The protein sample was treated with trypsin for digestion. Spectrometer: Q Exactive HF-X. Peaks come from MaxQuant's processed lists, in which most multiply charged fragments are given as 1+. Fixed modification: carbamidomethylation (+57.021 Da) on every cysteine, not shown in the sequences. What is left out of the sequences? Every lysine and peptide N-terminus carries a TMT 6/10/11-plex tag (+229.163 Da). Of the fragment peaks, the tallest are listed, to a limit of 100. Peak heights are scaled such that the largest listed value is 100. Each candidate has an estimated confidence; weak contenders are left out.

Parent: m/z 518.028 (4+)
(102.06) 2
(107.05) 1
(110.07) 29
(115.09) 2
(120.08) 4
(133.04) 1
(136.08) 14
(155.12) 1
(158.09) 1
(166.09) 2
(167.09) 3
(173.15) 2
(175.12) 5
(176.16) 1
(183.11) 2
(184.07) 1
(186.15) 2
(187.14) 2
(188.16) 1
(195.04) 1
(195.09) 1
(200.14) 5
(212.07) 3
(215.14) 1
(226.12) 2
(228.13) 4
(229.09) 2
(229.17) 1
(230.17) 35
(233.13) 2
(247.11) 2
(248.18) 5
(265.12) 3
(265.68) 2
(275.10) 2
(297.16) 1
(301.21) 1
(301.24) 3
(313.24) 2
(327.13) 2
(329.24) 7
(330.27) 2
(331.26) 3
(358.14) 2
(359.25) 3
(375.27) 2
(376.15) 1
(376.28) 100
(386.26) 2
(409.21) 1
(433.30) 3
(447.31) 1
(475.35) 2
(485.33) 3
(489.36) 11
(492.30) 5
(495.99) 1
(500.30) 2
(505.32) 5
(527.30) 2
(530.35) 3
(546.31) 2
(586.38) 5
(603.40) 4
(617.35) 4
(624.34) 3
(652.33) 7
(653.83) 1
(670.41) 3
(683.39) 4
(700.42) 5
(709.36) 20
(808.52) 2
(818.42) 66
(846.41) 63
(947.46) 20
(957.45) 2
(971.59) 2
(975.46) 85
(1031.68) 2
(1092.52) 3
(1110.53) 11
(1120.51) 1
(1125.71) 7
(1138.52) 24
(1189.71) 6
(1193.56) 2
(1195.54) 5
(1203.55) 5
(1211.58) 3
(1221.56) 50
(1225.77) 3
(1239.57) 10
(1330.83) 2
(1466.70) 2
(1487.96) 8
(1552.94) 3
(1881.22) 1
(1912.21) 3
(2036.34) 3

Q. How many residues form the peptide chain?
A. 13 residues long.

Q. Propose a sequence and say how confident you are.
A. VYCGHEYTINNLK
Reliability: 0.99

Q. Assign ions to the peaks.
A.
102.06 → imm E
110.07 → imm H
133.04 → imm C(cam)
136.08 → imm Y
167.09 → int(GH-28)
187.14 → int(TI-28)
195.09 → int(GH)
200.14 → int(IN-28)
215.14 → int(TI)
228.13 → int(IN)
229.09 → int(NN)
230.17 → whole tag
247.11 → int(YT-18)
265.12 → int(YT)
301.24 → a1
329.24 → b1
359.25 → y1-17
376.28 → y1
489.36 → y2
492.30 → b2
586.38 → y3-17
603.40 → y3
624.34 → a3
652.33 → b3
700.42 → y4-17
709.36 → b4
818.42 → a5
846.41 → b5
947.46 → a6
957.45 → b6-18
975.46 → b6
1110.53 → a7
1120.51 → b7-18
1138.52 → b7
1211.58 → a8
1221.56 → b8-18
1239.57 → b8
1466.70 → b10

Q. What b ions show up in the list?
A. b1, b2, b3, b4, b5, b6, b7, b8 and b10.